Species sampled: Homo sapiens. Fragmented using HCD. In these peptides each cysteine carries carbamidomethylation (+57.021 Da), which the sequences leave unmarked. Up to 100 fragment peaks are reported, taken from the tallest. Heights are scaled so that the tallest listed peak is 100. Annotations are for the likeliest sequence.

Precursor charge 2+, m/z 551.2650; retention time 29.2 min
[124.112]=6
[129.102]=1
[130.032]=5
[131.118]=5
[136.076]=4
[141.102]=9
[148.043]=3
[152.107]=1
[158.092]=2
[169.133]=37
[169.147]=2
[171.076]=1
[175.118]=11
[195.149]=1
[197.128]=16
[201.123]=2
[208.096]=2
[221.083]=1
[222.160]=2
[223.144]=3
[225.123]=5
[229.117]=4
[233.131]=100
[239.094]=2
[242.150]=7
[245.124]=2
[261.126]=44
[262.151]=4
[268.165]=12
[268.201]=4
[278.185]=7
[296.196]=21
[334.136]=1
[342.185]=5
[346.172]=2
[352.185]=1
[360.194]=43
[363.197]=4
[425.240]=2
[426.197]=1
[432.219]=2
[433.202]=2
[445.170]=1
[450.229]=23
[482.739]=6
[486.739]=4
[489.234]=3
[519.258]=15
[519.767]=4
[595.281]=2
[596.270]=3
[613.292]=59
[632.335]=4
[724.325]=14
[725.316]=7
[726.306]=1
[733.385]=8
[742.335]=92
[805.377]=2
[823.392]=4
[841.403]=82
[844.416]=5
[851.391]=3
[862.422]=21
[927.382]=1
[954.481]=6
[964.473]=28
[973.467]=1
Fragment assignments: y1 +R = 175.118; y2 +S = 262.151; y3 +T = 363.197; y4 +S = 450.229; y5 +Y = 613.292; y6 +E = 742.335; y7 +V = 841.403; y8 +L = 954.481; b2 +M[+15.9949]L = 261.126; b3 +V = 360.194; b4 +E = 489.234; y1-NH3 = 158.092; y2-NH3 = 245.124; y3-NH3 = 346.172; y4-H2O = 432.219; y4-NH3 = 433.202; y5-H2O = 595.281; y5-NH3 = 596.270; y6-H2O = 724.325; y7-H2O = 823.392; b2-CH4SO = 197.128; b3-CH4SO = 296.196; b3-H2O = 342.185; b4-CH4SO = 425.240; a2 = 233.131; int VE-CO = 201.123; int VE = 229.117; immonium Y = 136.076
Call: M[+15.9949]LVEYSTSR - almost certain
Monoisotopic mass: 1100.5172 Da; Mass error: -1.6 ppm; Backbone bonds with an ion: 8 of 8; From protein: Golgi to ER traffic protein 4 homolog (GET4, Q7L5D6)